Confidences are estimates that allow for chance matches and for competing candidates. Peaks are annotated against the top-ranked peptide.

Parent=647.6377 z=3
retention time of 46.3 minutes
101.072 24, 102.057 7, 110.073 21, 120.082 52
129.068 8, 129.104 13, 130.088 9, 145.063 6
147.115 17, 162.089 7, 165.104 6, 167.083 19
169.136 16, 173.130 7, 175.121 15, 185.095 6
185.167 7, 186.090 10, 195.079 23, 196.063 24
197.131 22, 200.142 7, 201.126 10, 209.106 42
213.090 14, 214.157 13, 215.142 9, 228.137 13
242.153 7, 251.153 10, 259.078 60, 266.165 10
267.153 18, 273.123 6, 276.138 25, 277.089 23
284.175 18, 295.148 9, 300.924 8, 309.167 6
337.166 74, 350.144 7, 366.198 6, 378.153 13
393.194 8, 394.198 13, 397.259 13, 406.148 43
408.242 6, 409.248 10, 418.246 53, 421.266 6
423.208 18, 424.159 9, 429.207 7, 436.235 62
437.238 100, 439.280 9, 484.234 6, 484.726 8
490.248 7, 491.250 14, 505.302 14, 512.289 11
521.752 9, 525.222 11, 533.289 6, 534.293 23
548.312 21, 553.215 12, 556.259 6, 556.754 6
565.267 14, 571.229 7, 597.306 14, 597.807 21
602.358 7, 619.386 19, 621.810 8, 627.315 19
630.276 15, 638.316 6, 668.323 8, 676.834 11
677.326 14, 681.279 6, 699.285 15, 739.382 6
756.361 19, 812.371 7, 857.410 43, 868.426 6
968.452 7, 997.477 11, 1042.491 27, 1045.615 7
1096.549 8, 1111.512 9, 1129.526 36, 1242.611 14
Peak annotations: 259.08 = b_2-H2O; 120.08 = imm(F); 406.15 = b_3-H2O; 857.41 = y_7; 1129.53 = y_10; 1042.49 = y_9; 101.07 = imm(Q); 277.09 = b_2; 110.07 = imm(H); 756.36 = y_6; 627.32 = y_5; 423.21 = int FFQ; 284.18 = y_2; 147.12 = y_1; 699.29 = b_5; 565.27 = y_10^2; 213.09 = b_2-CH4SO; 677.33 = y_12-NH3^2; 1242.61 = y_11; 397.26 = y_3; 129.10 = y_1-H2O; 553.22 = b_4-H2O; 512.29 = y_4; 676.83 = y_12-H2O^2; 266.17 = y_2-H2O; 130.09 = y_1-NH3; 1111.51 = y_10-H2O; 424.16 = b_3; 521.75 = y_9^2; 484.73 = y_8-NH3^2; 621.81 = y_11^2; 968.45 = y_8-NH3; 102.06 = a_1; 429.21 = y_7^2; 571.23 = b_4; 812.37 = b_6; 556.26 = y_10-H2O^2; 273.12 = int SGQ; 484.23 = y_8-H2O^2; 556.75 = y_10-NH3^2; 681.28 = b_5-H2O
Best match: EM(ox)FFQISGQTEDDLHK
Assignment confidence: 0.99
PTMs: oxidation on M2
Formula: C84H125N21O30S
Calculated mass: 1939.8622 Da
Error: +15.0 ppm
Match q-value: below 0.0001
Precursor neutral mass: 1939.891 Da
Order not fixed by the main ion series: E1-M2, G8-Q9

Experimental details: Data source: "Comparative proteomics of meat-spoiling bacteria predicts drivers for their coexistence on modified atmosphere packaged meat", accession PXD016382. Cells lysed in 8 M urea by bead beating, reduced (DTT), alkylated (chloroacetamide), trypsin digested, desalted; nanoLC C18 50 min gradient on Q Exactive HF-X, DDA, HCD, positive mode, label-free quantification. Sample details: material: bacterial cells; medium: meat simulation medium; time: exponential growth phase. The enzyme used for digestion was trypsin. Which instrument and fragmentation? Q Exactive HF-X and HCD.